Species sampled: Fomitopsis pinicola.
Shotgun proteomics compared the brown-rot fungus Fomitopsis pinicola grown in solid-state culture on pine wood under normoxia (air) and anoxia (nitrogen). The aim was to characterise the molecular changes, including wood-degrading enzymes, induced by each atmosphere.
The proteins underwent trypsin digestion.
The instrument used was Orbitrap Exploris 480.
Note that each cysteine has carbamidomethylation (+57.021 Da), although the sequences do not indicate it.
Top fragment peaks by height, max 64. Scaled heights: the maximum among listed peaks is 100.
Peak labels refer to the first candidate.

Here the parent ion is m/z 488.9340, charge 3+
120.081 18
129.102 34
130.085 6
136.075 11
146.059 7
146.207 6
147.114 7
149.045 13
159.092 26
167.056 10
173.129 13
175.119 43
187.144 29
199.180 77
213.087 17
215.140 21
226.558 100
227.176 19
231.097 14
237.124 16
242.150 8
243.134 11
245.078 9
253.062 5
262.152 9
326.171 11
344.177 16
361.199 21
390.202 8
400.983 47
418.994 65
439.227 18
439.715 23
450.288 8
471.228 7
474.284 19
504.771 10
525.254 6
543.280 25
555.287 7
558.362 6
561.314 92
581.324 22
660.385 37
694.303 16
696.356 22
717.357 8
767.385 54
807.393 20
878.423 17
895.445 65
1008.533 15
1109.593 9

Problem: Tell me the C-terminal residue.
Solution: Arginine, written R.

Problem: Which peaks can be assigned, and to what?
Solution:
175.119  y1+
450.288  y3+
581.324  y4+
696.356  y5+
767.385  y6+
895.445  y7+
1008.533  y8+
504.771  y8++
1109.593  y9+
555.287  y9++
227.176  b2+
878.423  y7-NH3+
439.227  y7-H2O++
439.715  y7-NH3++
199.180  a2+
120.081  imm(F)

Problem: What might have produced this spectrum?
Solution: LLETIQADMFKR
Confidence: 99%
Probably co-isolated: TYKDEGLVSLWR (3+), giving y2+ 361.199, y3+ 474.284, y4+ 561.314, y5+ 660.385, b6+ 694.303, b7+ 807.393